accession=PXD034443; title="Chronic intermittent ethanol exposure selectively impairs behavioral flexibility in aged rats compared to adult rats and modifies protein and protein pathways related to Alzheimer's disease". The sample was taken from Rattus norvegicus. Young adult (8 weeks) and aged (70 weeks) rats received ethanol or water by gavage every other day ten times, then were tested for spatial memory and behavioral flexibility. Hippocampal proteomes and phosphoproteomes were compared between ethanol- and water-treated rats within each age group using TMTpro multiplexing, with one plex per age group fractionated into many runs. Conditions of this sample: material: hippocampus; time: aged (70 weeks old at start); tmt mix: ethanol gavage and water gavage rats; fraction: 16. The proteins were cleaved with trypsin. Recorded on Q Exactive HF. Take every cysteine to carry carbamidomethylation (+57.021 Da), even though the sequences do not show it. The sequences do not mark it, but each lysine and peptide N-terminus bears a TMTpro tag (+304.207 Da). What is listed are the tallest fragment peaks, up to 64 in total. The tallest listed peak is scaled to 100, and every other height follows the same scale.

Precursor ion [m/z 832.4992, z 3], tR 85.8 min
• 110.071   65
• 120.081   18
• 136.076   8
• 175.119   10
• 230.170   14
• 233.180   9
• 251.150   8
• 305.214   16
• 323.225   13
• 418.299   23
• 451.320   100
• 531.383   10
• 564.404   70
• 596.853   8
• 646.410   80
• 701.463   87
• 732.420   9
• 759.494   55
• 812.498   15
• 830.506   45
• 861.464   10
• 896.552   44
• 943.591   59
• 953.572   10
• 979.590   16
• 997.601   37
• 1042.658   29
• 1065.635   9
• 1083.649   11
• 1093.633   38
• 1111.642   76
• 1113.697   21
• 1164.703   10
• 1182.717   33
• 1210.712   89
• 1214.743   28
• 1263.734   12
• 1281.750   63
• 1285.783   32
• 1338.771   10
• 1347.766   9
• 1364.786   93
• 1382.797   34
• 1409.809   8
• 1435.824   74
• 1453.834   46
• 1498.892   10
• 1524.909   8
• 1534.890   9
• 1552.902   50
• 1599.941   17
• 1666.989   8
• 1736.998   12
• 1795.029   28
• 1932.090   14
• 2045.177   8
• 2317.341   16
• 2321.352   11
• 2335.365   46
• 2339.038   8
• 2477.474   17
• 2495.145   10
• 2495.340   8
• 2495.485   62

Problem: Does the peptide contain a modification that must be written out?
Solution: Modifications to report: none.

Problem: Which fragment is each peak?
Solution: [(451.32, "y1"), (564.40, "y2"), (701.46, "y3"), (830.51, "y4"), (943.59, "y5"), (1042.66, "y6"), (1113.70, "y7"), (1214.74, "y8"), (1285.78, "y9"), (1498.89, "y11"), (1599.94, "y12"), (1737.00, "y13"), (418.30, "b1"), (531.38, "b2"), (646.41, "b3"), (759.49, "b4"), (896.55, "b5"), (997.60, "b6"), (1111.64, "b7"), (1210.71, "b8"), (1281.75, "b9"), (1382.80, "b10"), (1453.83, "b11"), (1552.90, "b12"), (1795.03, "b14"), (1932.09, "b15"), (2045.18, "b16"), (812.50, "y4-H2O"), (979.59, "b6-H2O"), (1093.63, "b7-H2O"), (596.85, "b8-H2O^2"), (1263.73, "b9-H2O"), (1364.79, "b10-H2O"), (1435.82, "b11-H2O"), (1534.89, "b12-H2O"), (1083.65, "a7"), (1182.72, "a8"), (1524.91, "a12"), (2495.49, "precursor"), (251.15, "int. LH"), (110.07, "imm. H"), (305.21, "whole tag")]

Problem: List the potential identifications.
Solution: LIDLHTNVATAVLEHIK
Match confidence: 99%